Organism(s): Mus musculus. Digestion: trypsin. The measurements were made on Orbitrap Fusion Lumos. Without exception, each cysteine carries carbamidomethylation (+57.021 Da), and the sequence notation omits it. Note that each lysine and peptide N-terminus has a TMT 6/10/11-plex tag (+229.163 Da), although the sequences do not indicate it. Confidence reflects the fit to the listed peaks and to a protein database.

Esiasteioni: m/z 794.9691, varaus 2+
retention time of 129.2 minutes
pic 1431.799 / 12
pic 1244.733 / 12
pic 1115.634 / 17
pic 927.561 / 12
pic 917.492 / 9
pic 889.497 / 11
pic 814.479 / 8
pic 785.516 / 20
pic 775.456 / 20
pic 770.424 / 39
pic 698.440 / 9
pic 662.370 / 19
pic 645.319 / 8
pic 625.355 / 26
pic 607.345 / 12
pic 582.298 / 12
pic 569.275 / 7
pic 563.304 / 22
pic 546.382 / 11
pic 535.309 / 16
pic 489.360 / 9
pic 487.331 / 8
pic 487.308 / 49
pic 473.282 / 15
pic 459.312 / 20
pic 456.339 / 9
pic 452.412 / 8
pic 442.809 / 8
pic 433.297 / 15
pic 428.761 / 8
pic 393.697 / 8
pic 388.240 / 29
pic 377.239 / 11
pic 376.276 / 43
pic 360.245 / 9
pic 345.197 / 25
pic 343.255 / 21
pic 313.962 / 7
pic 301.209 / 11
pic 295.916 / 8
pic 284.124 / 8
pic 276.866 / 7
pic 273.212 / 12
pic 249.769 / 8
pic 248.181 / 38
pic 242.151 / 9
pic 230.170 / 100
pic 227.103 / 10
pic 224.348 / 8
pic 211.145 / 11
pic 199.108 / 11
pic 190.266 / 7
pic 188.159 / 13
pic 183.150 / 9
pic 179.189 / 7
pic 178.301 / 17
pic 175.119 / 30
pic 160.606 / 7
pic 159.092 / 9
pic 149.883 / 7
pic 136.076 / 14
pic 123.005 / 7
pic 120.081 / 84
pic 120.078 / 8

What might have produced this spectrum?
DAFVILVENALR
Assignment confidence: 0.99
Other contenders: none

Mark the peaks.
imm. F: 120.081
y1: 175.119
whole tag: 230.170
b1: 345.197
a2: 388.240
y4: 473.282
a3: 535.309
b3: 563.304
b4: 662.370
b5: 775.456
y7: 814.479
y8: 927.561
y11: 1244.733